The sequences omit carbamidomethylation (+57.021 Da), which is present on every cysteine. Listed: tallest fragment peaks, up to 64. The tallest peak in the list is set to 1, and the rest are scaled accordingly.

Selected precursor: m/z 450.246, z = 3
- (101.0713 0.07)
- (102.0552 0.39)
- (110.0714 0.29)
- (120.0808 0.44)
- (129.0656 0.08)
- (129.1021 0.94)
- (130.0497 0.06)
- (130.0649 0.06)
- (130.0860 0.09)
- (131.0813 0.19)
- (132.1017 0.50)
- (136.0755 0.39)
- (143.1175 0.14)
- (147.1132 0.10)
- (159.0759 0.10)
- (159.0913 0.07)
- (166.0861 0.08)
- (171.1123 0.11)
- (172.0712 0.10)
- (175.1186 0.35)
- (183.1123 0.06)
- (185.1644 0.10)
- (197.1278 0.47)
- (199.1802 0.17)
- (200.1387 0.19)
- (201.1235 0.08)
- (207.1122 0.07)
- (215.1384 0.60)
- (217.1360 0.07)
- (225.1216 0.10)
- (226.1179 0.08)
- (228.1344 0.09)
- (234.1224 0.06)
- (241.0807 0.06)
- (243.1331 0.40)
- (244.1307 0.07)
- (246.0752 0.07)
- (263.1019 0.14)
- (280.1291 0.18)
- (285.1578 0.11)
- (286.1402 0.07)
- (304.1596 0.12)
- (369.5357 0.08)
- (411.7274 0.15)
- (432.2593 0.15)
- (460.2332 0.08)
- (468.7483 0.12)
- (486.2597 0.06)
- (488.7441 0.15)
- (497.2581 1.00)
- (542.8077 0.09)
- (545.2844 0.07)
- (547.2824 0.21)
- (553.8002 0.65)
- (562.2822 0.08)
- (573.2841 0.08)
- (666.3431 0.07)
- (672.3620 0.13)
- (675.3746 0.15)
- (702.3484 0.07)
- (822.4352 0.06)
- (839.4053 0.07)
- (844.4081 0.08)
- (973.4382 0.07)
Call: ELLGNFKDKER
Confidence: 99%
Modified residues: none; Protein's organism: Homo sapiens; Precursor neutral mass: 1347.716 Da; Stretches of unproven order: E1-L2
Explained peaks: 175.1186 [y1], 304.1596 [y2], 432.2593 [y3], 547.2824 [y4], 675.3746 [y5], 411.7274 [y6^2], 468.7483 [y7^2], 497.2581 [y8^2], 553.8002 [y9^2], 369.5357 [y9^3], 243.1331 [b2], 460.2332 [y7-NH3^2], 488.7441 [y8-NH3^2], 545.2844 [y9-NH3^2], 225.1216 [b2-H2O], 102.0552 [a1], 215.1384 [a2], 143.1175 [int(LG-CO)], 171.1123 [int(LG)], 172.0712 [int(GN)], 244.1307 [int(KD)], 285.1578 [int(LGN)], 120.0808 [imm(F)]

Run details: Biological source: Homo sapiens. Experimental condition: material: ejaculated spermatozoa. Fragmentation = HCD.